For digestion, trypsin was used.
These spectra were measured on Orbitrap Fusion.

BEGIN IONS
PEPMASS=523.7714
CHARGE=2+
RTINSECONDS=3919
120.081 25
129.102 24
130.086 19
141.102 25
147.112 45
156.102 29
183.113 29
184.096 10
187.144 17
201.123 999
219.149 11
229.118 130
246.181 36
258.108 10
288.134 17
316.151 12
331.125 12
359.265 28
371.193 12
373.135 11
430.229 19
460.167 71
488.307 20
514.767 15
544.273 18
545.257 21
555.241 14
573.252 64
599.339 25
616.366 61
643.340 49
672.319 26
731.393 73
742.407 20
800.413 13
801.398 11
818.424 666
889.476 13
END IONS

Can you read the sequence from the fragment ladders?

The precursor's neutral mass is 1045.528 Da, given m/z 523.7714 and charge 2+.

The y ions, taken from the C-terminus, build up from water plus a proton (19.018):
y1 147.112: +128.094 = K
y2 246.181: +99.069 = V
y3 359.265: +113.084 = L/I
y4 488.307: +129.042 = E
y5 616.366: +128.059 = Q
y6 731.393: +115.027 = D
y7 818.424: +87.031 = S
Step from the last y ion to MH+: 228.11 = tentatively D + L/I, or E + V, or M + P, order unknown

The b-ion series, read from the N-terminus, with a start of 1.007 (one proton):
b2 229.118: +228.111 = tentatively D + L/I, or E + V, or M + P, order unknown
b3 316.151: +87.033 = S

From these steps alone: [gap 228.111]SDQELVK. Leu and Ile weigh the same, so both are written L.

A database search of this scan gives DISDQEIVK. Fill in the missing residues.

228.111 Da is DI, whose residues add up to 228.111.
Peptide mass: 1045.529 Da (calculated).

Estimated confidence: high, 99%
Peak annotations: 129.102 y1-18, 130.086 y1-17, 147.112 y1, 201.123 a2, 229.118 b2, 246.181 y2, 258.108 QE internal, 316.151 b3, 331.125 SDQ internal, 359.265 y3, 371.193 QEI internal, 373.135 DQE internal, 460.167 SDQE internal, 488.307 y4, 514.767 precursor-18^2, 599.339 y5-17, 616.366 y5, 731.393 y6, 800.413 y7-18, 801.398 y7-17, 818.424 y7